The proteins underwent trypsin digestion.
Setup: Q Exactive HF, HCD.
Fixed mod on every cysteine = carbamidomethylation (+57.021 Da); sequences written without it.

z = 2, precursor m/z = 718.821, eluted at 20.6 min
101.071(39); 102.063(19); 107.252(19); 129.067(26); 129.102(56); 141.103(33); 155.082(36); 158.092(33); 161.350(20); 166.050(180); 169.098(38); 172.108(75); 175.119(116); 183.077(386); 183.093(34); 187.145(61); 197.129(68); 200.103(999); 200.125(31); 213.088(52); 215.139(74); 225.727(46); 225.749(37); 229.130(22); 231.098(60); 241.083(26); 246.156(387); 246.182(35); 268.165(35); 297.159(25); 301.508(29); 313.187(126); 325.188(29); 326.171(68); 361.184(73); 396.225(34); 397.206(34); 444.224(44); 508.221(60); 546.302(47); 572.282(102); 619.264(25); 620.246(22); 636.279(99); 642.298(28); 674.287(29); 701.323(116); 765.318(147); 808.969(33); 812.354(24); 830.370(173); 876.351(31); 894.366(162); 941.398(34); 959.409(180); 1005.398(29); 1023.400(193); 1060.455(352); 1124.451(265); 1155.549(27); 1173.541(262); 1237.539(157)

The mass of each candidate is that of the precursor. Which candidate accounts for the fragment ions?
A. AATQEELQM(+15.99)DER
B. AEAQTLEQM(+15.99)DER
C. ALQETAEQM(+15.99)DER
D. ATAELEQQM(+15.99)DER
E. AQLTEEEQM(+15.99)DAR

It is E, AQLTEEEQM(+15.99)DAR.

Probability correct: 99%
Ion assignments: Q immonium 101.07, y1-NH3 158.09, a2 172.11, y1 175.12, b2-NH3 183.08, int(LT-CO) 187.15, int(LT-H2O) 197.13, b2 200.10, int(TE-H2O) 213.09, int(LT) 215.14, y2-NH3 229.13, int(TE) 231.10, y2 246.16, b3 313.19, y3 361.18, b4-H2O 396.23, b4-NH3 397.21, y4-CH4SO 444.22, y4 508.22, y5-CH4SO 572.28, y10 2+ 619.26, y5 636.28, y11-H2O 2+ 674.29, y6-CH4SO 701.32, y6 765.32, y7-CH4SO 830.37, y7-H2O 876.35, y7 894.37, y8-CH4SO 959.41, y8-H2O 1005.40, y8 1023.40, y9-CH4SO 1060.46, y9 1124.45, y10-CH4SO 1173.54, y10 1237.54